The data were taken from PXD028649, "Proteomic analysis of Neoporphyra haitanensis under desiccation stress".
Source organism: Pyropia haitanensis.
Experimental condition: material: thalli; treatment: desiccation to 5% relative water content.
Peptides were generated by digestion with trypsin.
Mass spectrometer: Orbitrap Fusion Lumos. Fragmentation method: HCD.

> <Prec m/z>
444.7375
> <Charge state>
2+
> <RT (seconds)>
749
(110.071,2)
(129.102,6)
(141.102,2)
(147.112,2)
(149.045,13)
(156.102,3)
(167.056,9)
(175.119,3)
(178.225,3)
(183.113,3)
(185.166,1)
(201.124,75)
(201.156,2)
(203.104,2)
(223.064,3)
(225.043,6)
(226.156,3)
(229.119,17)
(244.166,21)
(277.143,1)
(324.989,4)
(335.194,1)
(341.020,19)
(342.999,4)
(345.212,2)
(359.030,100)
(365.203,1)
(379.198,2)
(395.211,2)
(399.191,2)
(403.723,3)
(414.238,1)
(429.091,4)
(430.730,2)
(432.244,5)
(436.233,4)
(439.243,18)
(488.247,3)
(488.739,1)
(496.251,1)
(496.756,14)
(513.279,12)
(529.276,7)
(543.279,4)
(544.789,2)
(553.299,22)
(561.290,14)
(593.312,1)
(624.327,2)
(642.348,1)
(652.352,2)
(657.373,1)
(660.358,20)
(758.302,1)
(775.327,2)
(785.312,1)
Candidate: DLVESTPK - 0.99
Chemical formula: C38H65N9O15 | Calculated mass: 887.4600 Da | Explained intensity: 37% | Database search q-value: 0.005 | Measured neutral mass: 887.460 Da
Labelled peaks: y1-18 at 129.102; y1 at 147.112; a2 at 201.124; y2-18 at 226.156; b2 at 229.119; y2 at 244.166; y3 at 345.212; y4-18 at 414.238; y4 at 432.244; y5-18 at 543.279; y5 at 561.290; y6-18 at 642.348; y6 at 660.358